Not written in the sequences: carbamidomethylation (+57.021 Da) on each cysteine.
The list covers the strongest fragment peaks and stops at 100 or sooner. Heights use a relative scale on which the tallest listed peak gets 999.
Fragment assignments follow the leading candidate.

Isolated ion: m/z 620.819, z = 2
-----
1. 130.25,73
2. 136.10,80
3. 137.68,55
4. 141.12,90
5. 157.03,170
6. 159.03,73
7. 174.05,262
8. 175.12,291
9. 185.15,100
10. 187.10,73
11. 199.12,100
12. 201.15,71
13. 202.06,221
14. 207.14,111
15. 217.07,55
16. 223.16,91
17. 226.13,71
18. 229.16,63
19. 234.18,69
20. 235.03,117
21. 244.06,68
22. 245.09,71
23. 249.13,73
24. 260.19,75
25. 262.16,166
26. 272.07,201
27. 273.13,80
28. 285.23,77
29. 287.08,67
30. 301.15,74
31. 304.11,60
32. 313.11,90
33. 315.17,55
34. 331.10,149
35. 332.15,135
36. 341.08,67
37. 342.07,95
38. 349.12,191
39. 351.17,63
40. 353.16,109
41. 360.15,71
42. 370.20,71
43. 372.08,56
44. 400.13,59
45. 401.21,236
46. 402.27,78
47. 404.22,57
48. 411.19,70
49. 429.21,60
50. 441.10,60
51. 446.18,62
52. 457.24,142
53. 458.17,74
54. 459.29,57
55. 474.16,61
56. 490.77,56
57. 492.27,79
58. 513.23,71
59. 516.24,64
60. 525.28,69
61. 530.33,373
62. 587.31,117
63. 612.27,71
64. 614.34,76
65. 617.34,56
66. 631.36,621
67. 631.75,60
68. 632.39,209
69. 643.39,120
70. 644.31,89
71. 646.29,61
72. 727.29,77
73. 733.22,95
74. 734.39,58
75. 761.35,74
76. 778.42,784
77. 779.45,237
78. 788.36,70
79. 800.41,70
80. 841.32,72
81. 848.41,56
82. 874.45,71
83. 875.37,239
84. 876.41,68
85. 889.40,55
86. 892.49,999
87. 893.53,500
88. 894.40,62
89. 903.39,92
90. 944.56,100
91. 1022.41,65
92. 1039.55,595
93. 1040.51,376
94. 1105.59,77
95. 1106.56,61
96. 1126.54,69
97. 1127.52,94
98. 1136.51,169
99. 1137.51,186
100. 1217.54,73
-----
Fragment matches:
175.12: y1 +R
401.21: y3 +LI
530.33: y4 +E
631.36: y5 +T
778.42: y6 +F
892.49: y7 +N
1039.55: y8 +F
1126.54: y9 +S
202.06: b2 +NS
349.12: b3 +F
157.03: y1-18
614.34: y5-17
874.45: y7-18
875.37: y7-17
185.15: b2-17
331.10: b3-18
446.18: b4-17
174.05: a2
402.27: y3 isotope
779.45: y6 isotope
876.41: y7-17 isotope
893.53: y7 isotope
1040.51: y8 isotope
Possible sequences:
#1 NSFNFTELIR: 99%
Mods: none
Molecular formula: C56H85N15O17
Calculated mass: 1239.6248 Da
Intensity explained: 51%
Backbone bonds with an ion: 8 of 9
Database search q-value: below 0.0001
Organism: Trichodesmium erythraeum
Order not fixed by the main ion series: none

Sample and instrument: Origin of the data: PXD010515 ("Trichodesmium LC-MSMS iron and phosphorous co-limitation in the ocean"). The sample was obtained from Trichodesmium erythraeum IMS101. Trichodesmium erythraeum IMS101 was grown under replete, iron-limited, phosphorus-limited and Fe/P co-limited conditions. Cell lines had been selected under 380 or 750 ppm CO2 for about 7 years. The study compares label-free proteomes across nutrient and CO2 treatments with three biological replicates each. Sample conditions: strain: IMS101. Cleaved with trypsin. Mass spectrometer used: Orbitrap Fusion. The fragment scans are low resolution (about ±0.5 m/z).